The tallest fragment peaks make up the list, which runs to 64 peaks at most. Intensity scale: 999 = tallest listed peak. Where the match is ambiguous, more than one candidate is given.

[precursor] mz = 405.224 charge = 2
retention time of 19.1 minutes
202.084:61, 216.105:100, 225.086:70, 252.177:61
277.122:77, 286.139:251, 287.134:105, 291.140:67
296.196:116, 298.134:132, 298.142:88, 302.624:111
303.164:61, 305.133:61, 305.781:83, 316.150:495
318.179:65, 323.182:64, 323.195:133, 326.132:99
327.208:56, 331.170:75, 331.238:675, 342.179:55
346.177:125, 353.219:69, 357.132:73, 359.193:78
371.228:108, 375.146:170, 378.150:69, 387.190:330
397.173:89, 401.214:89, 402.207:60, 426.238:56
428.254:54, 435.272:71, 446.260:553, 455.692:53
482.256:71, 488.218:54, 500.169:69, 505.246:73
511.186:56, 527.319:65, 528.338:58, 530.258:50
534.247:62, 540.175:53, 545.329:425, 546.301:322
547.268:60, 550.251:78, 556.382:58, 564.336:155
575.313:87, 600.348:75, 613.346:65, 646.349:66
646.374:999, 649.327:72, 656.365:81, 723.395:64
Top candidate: YTVDAIK
Conf.: almost certain
Molecular formula: C37H60N8O12 | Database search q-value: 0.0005 | Taxon: Brucella abortus
What each peak is:
internal-VDA 286.14
internal-TVD-H2O 298.14
internal-TVD 316.15
y3 331.24
b3-H2O 346.18
internal-TVDA 387.19
y4-H2O 428.25
y4 446.26
y5-H2O 527.32
y5 545.33
b5 550.25
y6 646.37

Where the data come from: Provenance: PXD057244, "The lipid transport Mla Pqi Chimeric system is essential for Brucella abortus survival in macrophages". The sample derives from Brucella abortus. Protein digestion was performed with trypsin. Spectrometer: timsTOF Pro.